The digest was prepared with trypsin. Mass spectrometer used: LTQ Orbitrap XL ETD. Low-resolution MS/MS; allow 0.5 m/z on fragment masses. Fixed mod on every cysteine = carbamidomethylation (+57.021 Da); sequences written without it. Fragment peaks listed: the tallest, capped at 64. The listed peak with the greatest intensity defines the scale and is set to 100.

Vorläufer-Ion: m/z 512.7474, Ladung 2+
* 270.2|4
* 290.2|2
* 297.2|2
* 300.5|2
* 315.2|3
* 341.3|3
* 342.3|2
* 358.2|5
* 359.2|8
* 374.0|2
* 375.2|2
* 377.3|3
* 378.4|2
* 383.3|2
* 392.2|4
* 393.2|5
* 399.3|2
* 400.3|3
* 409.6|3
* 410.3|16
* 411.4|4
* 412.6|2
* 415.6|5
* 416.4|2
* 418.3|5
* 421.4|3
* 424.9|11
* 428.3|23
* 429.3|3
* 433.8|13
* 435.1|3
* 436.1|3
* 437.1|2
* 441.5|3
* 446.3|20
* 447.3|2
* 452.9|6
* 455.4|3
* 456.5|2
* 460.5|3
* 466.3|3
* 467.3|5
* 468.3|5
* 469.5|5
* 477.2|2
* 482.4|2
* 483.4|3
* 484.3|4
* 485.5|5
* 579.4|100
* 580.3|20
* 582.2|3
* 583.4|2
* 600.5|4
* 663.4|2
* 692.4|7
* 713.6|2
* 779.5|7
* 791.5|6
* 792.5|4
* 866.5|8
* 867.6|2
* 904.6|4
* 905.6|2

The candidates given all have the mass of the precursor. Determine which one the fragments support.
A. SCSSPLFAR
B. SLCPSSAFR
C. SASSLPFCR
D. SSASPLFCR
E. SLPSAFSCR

It's C: SASSLPFCR. b and y ions with a match: 3 for A, 3 for B, 9 for C, 4 for D and 3 for E.

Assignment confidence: very strong, 99%
Explained peaks:
y3: 482.4
y4: 579.4
y5: 692.4
y6: 779.5
y7: 866.5
y7 2+: 433.8
b5: 446.3
y7-H2O 2+: 424.9
b4-H2O: 315.2
b5-H2O: 428.3
b5-H2O 13C: 429.3
b5 13C: 447.3
y4 13C: 580.3
y7 13C: 867.6